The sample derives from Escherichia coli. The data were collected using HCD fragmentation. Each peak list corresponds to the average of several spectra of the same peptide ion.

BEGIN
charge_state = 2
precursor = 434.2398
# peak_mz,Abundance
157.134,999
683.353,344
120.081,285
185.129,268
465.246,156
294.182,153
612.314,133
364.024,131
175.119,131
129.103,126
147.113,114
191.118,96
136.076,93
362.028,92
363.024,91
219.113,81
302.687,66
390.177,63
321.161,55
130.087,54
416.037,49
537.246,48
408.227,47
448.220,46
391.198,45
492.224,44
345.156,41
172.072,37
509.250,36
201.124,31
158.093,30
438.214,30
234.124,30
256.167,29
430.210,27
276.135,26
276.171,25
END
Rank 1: AIAFGNFK 99%
Modifications: none; Bonds covered: 6 of 7; Order taken from the database: A1-I2
Interpreted peaks:
  157.134 a2
  683.353 y6
  120.081 imm(F)
  185.129 b2
  465.246 y4
  294.182 y2
  612.314 y5
  129.103 y1-18
  147.113 y1
  191.118 int AF-28
  219.113 int AF
  390.177 int AFGN
  130.087 y1-17
  408.227 y3
  448.220 y4-17
  391.198 y3-17
  172.072 int GN
  256.167 b3
  276.135 int AFG
  276.171 y2-18